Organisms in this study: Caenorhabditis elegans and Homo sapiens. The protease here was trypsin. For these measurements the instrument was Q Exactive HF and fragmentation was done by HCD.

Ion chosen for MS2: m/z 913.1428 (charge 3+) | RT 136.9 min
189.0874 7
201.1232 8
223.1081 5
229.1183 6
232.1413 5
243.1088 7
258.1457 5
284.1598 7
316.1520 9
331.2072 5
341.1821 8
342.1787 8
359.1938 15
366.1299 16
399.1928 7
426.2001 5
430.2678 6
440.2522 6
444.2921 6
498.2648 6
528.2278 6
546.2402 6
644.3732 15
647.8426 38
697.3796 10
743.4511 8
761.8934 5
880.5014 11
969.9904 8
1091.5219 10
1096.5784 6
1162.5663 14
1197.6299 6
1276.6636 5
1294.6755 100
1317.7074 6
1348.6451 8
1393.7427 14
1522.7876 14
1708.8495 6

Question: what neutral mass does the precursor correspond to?
Subtract 1.00728 from the m/z and multiply the result by 3: 2736.407 Da.

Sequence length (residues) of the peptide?
Length: 26 residues.

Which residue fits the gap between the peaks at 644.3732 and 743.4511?
Gap 99.0779: valine (V), residue mass 99.0684.

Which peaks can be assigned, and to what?
232.14	y2
331.21	y3
444.29	y4
644.37	y6
743.45	y7
880.50	y8
1096.58	y10
1197.63	y11
1294.68	y12
647.84	y12(2+)
1393.74	y13
697.38	y13(2+)
1522.79	y14
761.89	y14(2+)
969.99	y18(2+)
189.09	b2
359.19	b4
1276.66	y12-H2O
284.16	b3-H2O
341.18	b4-H2O
440.25	b5-H2O
201.12	int SI
229.12	int VE
243.11	int QN
258.15	int SIG
316.15	int ESV
342.18	int VQN

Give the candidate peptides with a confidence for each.
TSIGVQNVTESVEVPTSEHVAEIVGR (0.99)
Likely co-fragmented peptide: SYDLWASEDALDNVTK (2+, m/z 913.93): b3 366.13, y10 1091.52, y11 1162.57, y12 1348.65